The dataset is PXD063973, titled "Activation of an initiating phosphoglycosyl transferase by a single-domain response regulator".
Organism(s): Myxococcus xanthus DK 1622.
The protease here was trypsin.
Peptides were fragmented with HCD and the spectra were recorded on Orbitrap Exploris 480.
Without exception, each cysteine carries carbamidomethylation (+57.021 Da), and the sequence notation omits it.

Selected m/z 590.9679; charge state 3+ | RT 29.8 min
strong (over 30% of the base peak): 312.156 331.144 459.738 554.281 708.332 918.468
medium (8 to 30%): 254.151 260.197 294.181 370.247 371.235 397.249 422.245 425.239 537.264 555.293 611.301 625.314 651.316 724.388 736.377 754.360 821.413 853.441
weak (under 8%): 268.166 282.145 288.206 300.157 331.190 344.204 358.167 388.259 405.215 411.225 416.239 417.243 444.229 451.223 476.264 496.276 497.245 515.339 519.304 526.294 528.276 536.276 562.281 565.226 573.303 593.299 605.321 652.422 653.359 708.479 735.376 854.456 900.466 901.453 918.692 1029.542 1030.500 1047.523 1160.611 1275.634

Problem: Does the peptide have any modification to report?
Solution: The answer is no.

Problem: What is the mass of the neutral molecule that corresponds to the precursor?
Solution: It is 1769.882 Da, since (m/z − 1.00728) × 3 gives that value.

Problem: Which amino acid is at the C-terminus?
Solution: K = lysine.

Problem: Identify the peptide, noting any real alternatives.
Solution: EAVPVDLEPLGNDQFK
Confidence: high, 99%

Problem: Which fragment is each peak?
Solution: internal-AVP (268.166), b3-H2O (282.145), y2 (294.181), b3 (300.157), internal-PVD (312.156), y3-NH3 (405.215), internal-VPVD (411.225), y3 (422.245), internal-PVDL (425.239), y8-NH3 2+ (451.223), y8 2+ (459.738), b5 (496.276), y4 (537.264), internal-PVDLE (554.281), b6-H2O (593.299), b6 (611.301), y5 (651.316), y6 (708.332), b7 (724.388), y13 2+ (736.377), y7 (821.413), b8 (853.441), y8-H2O (900.466), y8-NH3 (901.453), y8 (918.468), y9-NH3 (1030.500), y9 (1047.523), y10 (1160.611), y11 (1275.634)

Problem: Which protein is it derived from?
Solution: Biotin/lipoic acid binding domain protein (MXAN_1110, Q1DDA3), residues 12 to 27.